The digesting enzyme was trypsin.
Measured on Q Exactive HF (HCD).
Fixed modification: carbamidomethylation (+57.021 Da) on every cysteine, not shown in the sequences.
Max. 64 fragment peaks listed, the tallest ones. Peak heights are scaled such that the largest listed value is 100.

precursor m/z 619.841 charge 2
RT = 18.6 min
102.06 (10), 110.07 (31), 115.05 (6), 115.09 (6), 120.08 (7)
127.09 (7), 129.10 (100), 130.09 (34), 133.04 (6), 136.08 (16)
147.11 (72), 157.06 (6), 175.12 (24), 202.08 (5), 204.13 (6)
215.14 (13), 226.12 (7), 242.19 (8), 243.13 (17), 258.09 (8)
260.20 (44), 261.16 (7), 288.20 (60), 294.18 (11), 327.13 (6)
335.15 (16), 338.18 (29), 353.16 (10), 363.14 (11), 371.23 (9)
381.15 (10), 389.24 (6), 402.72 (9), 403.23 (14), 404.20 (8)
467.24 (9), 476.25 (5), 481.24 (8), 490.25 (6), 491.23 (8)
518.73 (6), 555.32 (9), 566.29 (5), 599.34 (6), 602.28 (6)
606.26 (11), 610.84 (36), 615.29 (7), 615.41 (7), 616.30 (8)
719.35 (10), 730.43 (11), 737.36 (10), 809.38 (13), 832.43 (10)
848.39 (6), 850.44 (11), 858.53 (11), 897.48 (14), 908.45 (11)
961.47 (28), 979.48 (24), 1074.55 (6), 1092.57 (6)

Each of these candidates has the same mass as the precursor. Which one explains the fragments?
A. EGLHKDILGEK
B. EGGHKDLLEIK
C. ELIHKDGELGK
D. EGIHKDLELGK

B
Ion matches (b and y): 3 for A, 13 for B, 5 for C and 4 for D.

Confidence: very strong, 99%
Peak assignments: a1 (102.06) | H immonium (110.07) | int(GG) (115.05) | y1-H2O (129.10) | y1-NH3 (130.09) | y1 (147.11) | int(LE-CO) (215.14) | y2-H2O (242.19) | int(LE) (243.13) | y2 (260.20) | a4 (353.16) | b4-H2O (363.14) | y3-H2O (371.23) | b4 (381.15) | y3 (389.24) | b9-H2O²⁺ (481.24) | b9²⁺ (490.25) | b5-H2O (491.23) | y10²⁺ (555.32) | b6-H2O (606.26) | precursor-H2O²⁺ (610.84) | y5 (615.41) | b7-H2O (719.35) | y6 (730.43) | b7 (737.36) | b8-H2O (832.43) | b8 (850.44) | y7 (858.53) | b9-H2O (961.47) | b9 (979.48) | b10-H2O (1074.55) | b10 (1092.57)